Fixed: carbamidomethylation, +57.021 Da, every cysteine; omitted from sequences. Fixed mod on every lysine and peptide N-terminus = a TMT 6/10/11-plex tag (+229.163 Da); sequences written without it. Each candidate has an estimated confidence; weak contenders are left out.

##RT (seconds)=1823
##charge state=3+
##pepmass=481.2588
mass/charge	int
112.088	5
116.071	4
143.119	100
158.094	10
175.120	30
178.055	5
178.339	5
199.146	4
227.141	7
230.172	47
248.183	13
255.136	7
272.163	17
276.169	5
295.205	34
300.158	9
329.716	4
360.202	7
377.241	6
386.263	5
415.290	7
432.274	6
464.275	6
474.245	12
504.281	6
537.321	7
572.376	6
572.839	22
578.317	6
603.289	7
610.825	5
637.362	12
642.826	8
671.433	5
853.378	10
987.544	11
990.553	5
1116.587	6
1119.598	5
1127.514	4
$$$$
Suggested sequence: FSNCN[+0.9840]GKR (99%)
Modifications: deamidation on N5 | Elemental formula: C55[13C]8H102N16[15N]2O18S | Monoisotopic mass: 1440.7549 Da | Precursor error: -0.2 ppm | Share of listed intensity explained: 34% | Bond coverage: 5 of 7 | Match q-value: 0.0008 | Taxon: Homo sapiens | Order taken from the database: C4-N5, G6-K7
Peaks accounted for:
| m/z | ion |
|---|---|
| 112.088 | R-NH3 immonium |
| 158.094 | y1-NH3 |
| 175.120 | y1 |
| 230.172 | cleaved tag |
| 295.205 | y3++ |
| 377.241 | b1 |
| 464.275 | b2 |
| 572.376 | y3-NH3 |
| 578.317 | b3 |
| 853.378 | b5 |

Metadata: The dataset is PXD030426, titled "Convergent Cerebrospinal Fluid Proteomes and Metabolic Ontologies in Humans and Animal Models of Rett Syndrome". Species in the dataset: Homo sapiens and Rattus norvegicus. Cleavage enzyme: trypsin. Measured on Orbitrap Fusion Lumos (HCD).